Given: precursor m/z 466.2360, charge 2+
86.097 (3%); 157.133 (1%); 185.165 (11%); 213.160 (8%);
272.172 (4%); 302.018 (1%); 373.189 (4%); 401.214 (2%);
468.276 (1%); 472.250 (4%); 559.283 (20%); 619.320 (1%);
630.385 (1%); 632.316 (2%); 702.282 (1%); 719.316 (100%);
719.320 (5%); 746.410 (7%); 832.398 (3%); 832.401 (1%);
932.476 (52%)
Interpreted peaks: immonium L/I 86.097, a2 185.165, b2 213.160, y2 272.172, b3 373.189, y3 401.214, y4 472.250, y5 559.283, y6-17 702.282, y6 719.316, y7 832.398
Sequences that fit:
* VIC[Carbamidomethyl]SAEPR, 99%
Modifications: carbamidomethylation on C3
Elemental formula: C38H66N12O13S
Calculated mass: 930.4593 Da
Mass error: -2.0 ppm
Intensity explained: 69%
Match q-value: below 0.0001
Species: Pseudomonas fluorescens
Residues whose order the peaks leave open: P7-R8

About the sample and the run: The material is from Pseudomonas fluorescens. Pseudomonas fluorescens isolates from an apple packhouse that inhibit Listeria on solid media were profiled by whole-cell lysate proteomics to compare secretion system proteins, especially the type VI secretion system, among strains. Four strains were analysed. Experimental condition: material: cells; medium: BHI broth; time: 24 h growth; extract: whole-cell lysate, tryptic digest. Proteins were cut into peptides with trypsin. Mass spectrometer: TripleTOF 6600.